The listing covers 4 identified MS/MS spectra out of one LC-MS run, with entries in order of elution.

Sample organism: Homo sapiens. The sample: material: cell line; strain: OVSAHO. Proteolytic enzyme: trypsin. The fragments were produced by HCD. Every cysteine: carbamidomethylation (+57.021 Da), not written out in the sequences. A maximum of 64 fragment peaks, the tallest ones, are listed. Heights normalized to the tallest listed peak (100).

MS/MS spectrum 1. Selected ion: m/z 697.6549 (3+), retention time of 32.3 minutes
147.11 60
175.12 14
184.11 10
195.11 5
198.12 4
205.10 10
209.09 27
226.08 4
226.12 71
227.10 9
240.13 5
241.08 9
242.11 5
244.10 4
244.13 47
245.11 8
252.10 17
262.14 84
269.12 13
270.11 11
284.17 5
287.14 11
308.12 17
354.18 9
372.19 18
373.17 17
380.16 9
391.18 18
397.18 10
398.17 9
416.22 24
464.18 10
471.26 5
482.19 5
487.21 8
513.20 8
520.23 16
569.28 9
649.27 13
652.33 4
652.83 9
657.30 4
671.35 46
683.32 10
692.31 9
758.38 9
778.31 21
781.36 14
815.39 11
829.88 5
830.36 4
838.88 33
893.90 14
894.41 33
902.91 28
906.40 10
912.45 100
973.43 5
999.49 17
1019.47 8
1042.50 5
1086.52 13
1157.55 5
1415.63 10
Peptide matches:
  [Carbamyl]-DKQDEEQRLKEEEEDK, 99%
Mass error: +1.4 ppm
Matched intensity: 47%
Bond coverage: 11 of 15
Protein: Calreticulin (CALR, P27797)
Interpreted peaks:
262.14	y2
147.11	y1
244.13	y2-H2O
894.41	y14-NH3++
838.88	y13++
902.91	y14++
778.31	y6
372.19	int(KQD)
391.18	y3
373.17	y3-H2O
520.23	y4
781.36	y12++
893.90	y14-H2O++
649.27	y5
269.12	b2-H2O
287.14	b2
270.11	b2-NH3
397.18	b3-H2O
906.40	y7
398.17	b3-NH3
513.20	b4-NH3
245.11	y2-NH3
829.88	y13-H2O++
652.33	y10++

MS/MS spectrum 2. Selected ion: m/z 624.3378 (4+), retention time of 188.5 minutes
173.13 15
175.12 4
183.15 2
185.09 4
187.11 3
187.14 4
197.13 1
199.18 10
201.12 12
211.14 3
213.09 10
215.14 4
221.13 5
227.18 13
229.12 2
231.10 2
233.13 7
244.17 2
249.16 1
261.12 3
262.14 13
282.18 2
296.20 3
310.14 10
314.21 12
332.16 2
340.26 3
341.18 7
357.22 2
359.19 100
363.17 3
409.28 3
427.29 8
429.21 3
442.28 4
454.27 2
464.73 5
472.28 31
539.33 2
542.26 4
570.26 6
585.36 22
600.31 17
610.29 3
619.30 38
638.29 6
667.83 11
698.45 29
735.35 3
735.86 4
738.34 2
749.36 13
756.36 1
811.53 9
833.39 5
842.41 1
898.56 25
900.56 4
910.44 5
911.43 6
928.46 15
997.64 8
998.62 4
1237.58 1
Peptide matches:
  SLRQN[Deamidated]GRDPPDPYVSLLLLPDK, 95%
Mass error: -0.3 ppm
Matched intensity: 87%
Bond coverage: 14 of 21
Protein: Extended synaptotagmin-1 (ESYT1, Q9BSJ8)
Interpreted peaks:
359.19	y3
619.30	b11++
472.28	y4
698.45	y6
898.56	y8
585.36	y5
600.31	b5
173.13	a2
928.46	b8
227.18	int(LL)
749.36	b13++
262.14	y2
314.21	int(SLL)
201.12	b2
667.83	b12++
213.09	int(DP)
310.14	int(DPP)
199.18	int(LL-CO)
811.53	y7
427.29	int(SLLL)
997.64	y9
341.18	y3-H2O
233.13	int(PY-CO)
570.26	int(PPDPY)
911.43	b8-NH3
833.39	b15-H2O++
910.44	b8-H2O
464.73	b8++
185.09	int(DP-CO)
340.26	int(LLL)
187.11	int(VS)
261.12	int(PY)
610.29	b11-H2O++
296.20	int(SLL-H2O)
211.14	int(LP)
183.15	int(LP-CO)
357.22	b3
454.27	y4-H2O
842.41	b15++

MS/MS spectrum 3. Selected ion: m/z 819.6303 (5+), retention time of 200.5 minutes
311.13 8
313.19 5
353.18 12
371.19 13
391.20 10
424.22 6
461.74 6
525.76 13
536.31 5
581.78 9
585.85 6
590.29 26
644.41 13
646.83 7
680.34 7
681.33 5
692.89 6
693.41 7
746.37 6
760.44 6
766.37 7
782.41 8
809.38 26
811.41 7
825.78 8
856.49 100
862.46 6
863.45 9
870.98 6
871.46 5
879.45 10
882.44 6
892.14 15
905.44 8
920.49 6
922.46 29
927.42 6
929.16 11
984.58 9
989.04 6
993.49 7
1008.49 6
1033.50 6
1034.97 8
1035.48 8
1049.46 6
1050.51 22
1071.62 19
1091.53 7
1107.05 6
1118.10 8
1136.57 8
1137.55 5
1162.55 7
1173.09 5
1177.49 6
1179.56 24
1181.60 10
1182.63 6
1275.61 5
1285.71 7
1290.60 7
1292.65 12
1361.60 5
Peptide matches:
  [Carbamyl]-KLHEEEIQELQAQIQEQHVQIDVDVSKPDLTAALR, 99%
Mass error: +1.7 ppm
Matched intensity: 68%
Bond coverage: 18 of 34
Protein: Vimentin (VIM, P08670)
Interpreted peaks:
856.49	y8
922.46	b7
809.38	b6
590.29	b9++
1179.56	b9
1050.51	b8
1071.62	y10
892.14	y24+++
371.19	int(EIQ)
525.76	b8++
644.41	y6
353.18	int(EIQ-H2O)
1292.65	b10
984.58	y9
581.78	b9-NH3++
825.78	y22+++
905.44	b7-NH3
680.34	b5
1162.55	b9-NH3
1285.71	y12
646.83	b10++
862.46	y16-NH3++
692.89	y13++
461.74	b7++
989.04	y18++
870.98	y16++
1033.50	b8-NH3
746.37	b12++
585.85	y11++
1008.49	b25+++
313.19	int(LQA)
1275.61	b10-NH3
536.31	y10++
1173.09	y21-NH3++

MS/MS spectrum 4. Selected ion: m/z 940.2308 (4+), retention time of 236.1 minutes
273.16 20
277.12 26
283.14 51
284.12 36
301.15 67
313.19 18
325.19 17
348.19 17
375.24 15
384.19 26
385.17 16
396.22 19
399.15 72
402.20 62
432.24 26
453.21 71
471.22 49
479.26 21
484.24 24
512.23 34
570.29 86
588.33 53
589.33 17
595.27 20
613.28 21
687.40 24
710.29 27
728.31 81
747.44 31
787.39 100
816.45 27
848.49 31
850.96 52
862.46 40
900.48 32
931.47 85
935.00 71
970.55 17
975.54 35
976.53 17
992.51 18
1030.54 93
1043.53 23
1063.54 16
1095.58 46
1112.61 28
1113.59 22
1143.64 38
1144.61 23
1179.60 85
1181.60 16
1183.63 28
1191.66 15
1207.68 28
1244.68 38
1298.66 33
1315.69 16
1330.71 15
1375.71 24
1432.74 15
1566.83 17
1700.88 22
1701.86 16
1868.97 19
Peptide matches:
  [Carbamyl]-GSITSVQAIYVPADDLTDPAPATTFAHLDATTVLSR, 90%
Mass error: +2.5 ppm
Matched intensity: 53%
Bond coverage: 16 of 35
Protein: ATP synthase F(1) complex subunit beta, mitochondrial (ATP5F1B, P06576)
Interpreted peaks:
787.39	b8
570.29	b6-H2O
399.15	int(PADD)
935.00	y18++
301.15	b3
402.20	b4
850.96	y16++
283.14	b3-H2O
471.22	b5-H2O
1095.58	y10-NH3
862.46	y8
284.12	int(PAD)
975.54	y9
512.23	int(PADDL)
1298.66	y25++
900.48	b9
747.44	y7
1112.61	y10
1183.63	y11
384.19	b4-H2O
1144.61	b11-H2O
1700.88	y16
613.28	int(PADDLT)
273.16	a3
1868.97	y18
992.51	y19++
313.19	int(QAI)
348.19	int(AIY)
385.17	int(TDPA)
1063.54	b10
1330.71	b13
375.24	y3